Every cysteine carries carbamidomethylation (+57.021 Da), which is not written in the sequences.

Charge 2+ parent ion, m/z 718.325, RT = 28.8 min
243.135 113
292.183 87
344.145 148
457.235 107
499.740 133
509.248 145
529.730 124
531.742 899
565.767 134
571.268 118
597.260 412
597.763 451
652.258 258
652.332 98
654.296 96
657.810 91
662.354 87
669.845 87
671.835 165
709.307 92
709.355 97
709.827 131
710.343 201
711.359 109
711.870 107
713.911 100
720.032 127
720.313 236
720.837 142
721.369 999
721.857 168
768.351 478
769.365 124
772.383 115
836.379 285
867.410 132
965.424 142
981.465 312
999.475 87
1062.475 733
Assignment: IEMPEALENM(ox)DK
Est. probability: 0.90
Competing matches: none in contention
Matched intensity: 41%; Bond coverage: 5 of 11; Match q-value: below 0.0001; Stretches of unproven order: I1-E2, A6-L7, E8-K12
Fragment ions: 243.135 [b2] | 499.740 [y9-CH4SO++] | 531.742 [y9++] | 597.260 [y10++] | 597.763 [y10++ 13C] | 652.258 [y5] | 772.383 [y7-CH4SO] | 836.379 [y7] | 965.424 [y8] | 1062.475 [y9]

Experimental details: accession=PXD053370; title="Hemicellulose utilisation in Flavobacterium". Taxonomy: Flavobacterium sp. F52. Conditions of this sample: strain: DSM2064 (UW101); material: whole cells; medium: minimal A medium with xyloglucan. Proteolysis: trypsin. Source instrument: Orbitrap Fusion.